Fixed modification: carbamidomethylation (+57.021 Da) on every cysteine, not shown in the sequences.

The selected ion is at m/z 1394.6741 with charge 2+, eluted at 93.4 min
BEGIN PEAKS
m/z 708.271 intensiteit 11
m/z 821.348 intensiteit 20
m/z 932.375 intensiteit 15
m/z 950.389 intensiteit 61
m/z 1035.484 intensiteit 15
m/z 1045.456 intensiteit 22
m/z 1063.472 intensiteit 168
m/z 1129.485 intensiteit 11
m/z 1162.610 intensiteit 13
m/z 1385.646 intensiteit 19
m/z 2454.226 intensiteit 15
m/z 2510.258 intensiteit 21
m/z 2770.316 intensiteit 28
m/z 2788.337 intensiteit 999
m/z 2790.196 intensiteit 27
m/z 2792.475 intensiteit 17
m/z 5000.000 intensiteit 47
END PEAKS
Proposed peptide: YDGEWGIEIPQSSVYNDDYALILK, probability 90%
Modifications: none | Elemental formula: C128H186N28O42 | Mass error: +2.0 ppm | Protein match: Calnexin (EDS130_LOCUS21653, A0A814RDM0) | Position in protein: 95-118 | Precursor neutral mass: 2787.334 Da | Order taken from the database: Y1-D2, G3-E4, W5-G6, P10-K24
Ion assignments: 1162.610: y20(2+) | 2510.258: y22 | 708.271: b6 | 821.348: b7 | 950.389: b8 | 1063.472: b9 | 932.375: b8-18 | 1045.456: b9-18 | 1035.484: a9 | 1385.646: precursor-18(2+) | 2788.337: precursor

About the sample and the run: Species: Adineta vaga. Experimental condition: material: whole animal soluble protein extract. Digestion was done with trypsin. The spectra were recorded on timsTOF Pro.